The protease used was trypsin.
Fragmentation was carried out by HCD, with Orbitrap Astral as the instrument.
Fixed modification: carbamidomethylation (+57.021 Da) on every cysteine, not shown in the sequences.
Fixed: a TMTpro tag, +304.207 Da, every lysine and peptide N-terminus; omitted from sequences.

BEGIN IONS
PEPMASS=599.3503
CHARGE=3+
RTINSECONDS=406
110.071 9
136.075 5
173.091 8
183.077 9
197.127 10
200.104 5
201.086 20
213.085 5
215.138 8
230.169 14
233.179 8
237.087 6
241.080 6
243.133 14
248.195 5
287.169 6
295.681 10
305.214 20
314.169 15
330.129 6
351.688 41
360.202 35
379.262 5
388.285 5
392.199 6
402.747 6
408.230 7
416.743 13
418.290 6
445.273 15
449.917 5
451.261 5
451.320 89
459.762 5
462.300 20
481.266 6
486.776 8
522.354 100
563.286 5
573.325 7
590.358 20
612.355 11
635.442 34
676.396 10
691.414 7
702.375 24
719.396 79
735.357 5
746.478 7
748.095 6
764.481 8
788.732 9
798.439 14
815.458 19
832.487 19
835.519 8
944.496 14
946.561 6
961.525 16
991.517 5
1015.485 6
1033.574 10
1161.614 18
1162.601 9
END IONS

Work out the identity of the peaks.
  173.091 EA-CO internal
  183.077 EA-H2O internal
  201.086 EA internal
  215.138 EL-CO internal
  243.133 EL internal
  287.169 b2-NH3(2+)
  295.681 b2(2+)
  305.214 intact tag
  314.169 LEA internal
  330.129 EAE internal
  351.688 b3-NH3(2+)
  360.202 b3(2+)
  408.230 b4-NH3(2+)
  416.743 b4(2+)
  451.320 y1
  462.300 b1
  481.266 b5(2+)
  522.354 y2
  573.325 b2-NH3
  590.358 b2
  635.442 y3
  691.414 a3
  702.375 b3-NH3
  719.396 b3
  746.478 y4-H2O
  764.481 y4
  815.458 b4-NH3
  832.487 b4
  835.519 y5
  944.496 b5-NH3
  946.561 y6-H2O
  961.525 b5
  1161.614 b7

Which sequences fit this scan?
R(+0.98)QELEAELAK - high

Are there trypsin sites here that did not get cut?
It has none.

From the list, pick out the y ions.
y1, y2, y3, y4 and y5.

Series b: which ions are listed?
b1, b2, b3, b4, b5 and b7.